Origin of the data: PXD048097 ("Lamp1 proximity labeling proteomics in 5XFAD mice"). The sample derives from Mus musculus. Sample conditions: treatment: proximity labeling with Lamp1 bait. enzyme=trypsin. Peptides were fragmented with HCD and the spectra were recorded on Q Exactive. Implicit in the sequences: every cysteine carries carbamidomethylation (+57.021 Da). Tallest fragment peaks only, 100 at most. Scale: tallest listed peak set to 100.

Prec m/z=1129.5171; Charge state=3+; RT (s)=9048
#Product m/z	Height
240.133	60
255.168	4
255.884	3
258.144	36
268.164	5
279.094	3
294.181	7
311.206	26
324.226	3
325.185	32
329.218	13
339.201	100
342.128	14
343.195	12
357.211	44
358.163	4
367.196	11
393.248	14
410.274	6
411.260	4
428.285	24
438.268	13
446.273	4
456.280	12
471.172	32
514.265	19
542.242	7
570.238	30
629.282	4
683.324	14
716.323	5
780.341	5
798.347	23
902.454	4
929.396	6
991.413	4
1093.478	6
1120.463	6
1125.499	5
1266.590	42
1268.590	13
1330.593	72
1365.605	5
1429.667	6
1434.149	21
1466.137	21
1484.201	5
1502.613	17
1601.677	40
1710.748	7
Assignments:
| m/z | ion |
|---|---|
| 367.196 | y3 +YGK |
| 514.265 | y4 +F |
| 629.282 | y5 +D |
| 716.323 | y6 +S |
| 991.413 | y8 +QM(ox) |
| 1120.463 | y9 +E |
| 1330.593 | y11 +PL |
| 1429.667 | y12 +V |
| 1466.137 | y25^2 |
| 258.144 | b3 +GLS |
| 357.211 | b4 +V |
| 456.280 | b5 +V |
| 1266.590 | y11-CH4SO |
| 240.133 | b3-H2O |
| 339.201 | b4-H2O |
| 438.268 | b5-H2O |
| 329.218 | a4 |
| 428.285 | a5 |
| 342.128 | internal PDE |
| 471.172 | internal PDEE |
| 570.238 | internal PDEEV |
| 683.324 | internal PDEEVI |
Candidate sequences: {"GLSVVPDEEVIDMYEGSHVPLEQM(ox)SDFYGK": "high"}
PTMs: oxidation on M24
Formula: C149H224N34O52S2
Calculated mass: 3385.5370 Da
Precursor mass error: -2.2 ppm
Order taken from the database: G1-S3, P6-H18, P20-L21, Q23-M24, Y28-K30